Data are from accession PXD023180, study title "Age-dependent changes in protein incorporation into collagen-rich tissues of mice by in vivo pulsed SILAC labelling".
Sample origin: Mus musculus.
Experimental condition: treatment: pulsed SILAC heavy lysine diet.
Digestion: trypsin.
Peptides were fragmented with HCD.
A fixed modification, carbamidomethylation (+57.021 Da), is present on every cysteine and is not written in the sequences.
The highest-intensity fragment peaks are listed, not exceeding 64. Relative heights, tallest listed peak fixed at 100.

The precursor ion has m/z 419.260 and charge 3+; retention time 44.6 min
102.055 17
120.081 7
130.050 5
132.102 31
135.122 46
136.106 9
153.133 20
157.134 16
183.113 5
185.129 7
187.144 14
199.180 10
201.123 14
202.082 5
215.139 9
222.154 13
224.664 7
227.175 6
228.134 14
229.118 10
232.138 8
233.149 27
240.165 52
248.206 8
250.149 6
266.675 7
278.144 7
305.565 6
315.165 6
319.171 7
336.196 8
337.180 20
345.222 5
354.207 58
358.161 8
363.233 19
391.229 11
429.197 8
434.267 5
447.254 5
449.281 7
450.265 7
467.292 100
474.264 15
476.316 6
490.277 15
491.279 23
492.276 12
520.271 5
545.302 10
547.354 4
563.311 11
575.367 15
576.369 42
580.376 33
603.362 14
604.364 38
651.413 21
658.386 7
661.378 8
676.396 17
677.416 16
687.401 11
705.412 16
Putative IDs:
* LK[Label:13C(6)]DLEALLNSK[Label:13C(6)] - confident
Formula: C43[13C]12H98N14O18
Theoretical neutral mass: 1254.7586 Da
Cleavages seen: 9 of 10
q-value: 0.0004
Species: Mus musculus
Precursor neutral mass: 1254.758 Da
What each peak is:
  153.133 y1
  240.165 y2
  354.207 y3
  467.292 y4
  580.376 y5
  651.413 y6
  248.206 b2
  363.233 b3
  476.316 b4
  676.396 b6
  135.122 y1-H2O
  136.106 y1-NH3
  222.154 y2-H2O
  336.196 y3-H2O
  337.180 y3-NH3
  449.281 y4-H2O
  450.265 y4-NH3
  345.222 b3-H2O
  658.386 b6-H2O
  157.134 AL-CO internal
  185.129 AL internal
  199.180 LL-CO internal
  201.123 DL-CO internal
  202.082 NS internal
  227.175 LL internal
  228.134 LN internal
  229.118 DL internal
  250.149 K[Label:13C(6)]D internal
  315.165 LNS internal
  358.161 DLE internal
  429.197 DLEA internal
  492.276 K[Label:13C(6)]DLE internal
  102.055 immonium E